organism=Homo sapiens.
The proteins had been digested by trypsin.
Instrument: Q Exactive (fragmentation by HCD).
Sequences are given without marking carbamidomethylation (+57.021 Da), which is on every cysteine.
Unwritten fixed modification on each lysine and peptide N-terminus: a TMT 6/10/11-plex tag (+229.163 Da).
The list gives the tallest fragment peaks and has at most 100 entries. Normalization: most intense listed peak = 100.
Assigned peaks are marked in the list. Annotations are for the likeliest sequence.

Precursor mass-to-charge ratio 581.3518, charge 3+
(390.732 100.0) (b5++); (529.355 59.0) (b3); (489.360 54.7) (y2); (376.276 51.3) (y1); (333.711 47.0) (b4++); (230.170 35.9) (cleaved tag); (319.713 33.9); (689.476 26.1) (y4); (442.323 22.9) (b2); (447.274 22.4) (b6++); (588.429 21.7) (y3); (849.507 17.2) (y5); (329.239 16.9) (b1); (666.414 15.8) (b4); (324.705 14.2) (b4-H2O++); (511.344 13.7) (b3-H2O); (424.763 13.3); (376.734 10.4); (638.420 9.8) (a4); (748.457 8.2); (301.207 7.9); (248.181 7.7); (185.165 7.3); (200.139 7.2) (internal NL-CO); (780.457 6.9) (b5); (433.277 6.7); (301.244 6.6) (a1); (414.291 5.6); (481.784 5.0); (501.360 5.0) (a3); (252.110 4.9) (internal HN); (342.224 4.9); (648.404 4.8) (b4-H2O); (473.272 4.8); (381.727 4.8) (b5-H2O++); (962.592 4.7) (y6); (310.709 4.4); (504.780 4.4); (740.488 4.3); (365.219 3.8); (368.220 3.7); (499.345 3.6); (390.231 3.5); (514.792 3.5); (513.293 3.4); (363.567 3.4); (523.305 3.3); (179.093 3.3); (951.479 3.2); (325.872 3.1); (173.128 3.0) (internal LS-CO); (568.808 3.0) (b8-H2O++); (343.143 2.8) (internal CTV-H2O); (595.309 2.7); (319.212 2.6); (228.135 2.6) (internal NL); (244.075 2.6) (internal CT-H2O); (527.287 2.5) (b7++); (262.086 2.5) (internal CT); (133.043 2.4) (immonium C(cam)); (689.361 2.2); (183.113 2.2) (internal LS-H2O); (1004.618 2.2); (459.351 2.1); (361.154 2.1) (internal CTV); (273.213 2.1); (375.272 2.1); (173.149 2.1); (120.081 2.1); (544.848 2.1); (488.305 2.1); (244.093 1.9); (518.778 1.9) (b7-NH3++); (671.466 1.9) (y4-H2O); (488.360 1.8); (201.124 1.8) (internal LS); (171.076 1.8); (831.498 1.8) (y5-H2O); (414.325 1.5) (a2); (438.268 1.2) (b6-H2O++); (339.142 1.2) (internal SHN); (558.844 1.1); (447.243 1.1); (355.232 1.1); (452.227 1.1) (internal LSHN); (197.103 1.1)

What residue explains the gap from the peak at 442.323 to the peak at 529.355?
The residue matching the gap of 87.032 is serine (S), residue mass 87.032.

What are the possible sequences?
VLSHNLCTVLK
Match confidence: 0.99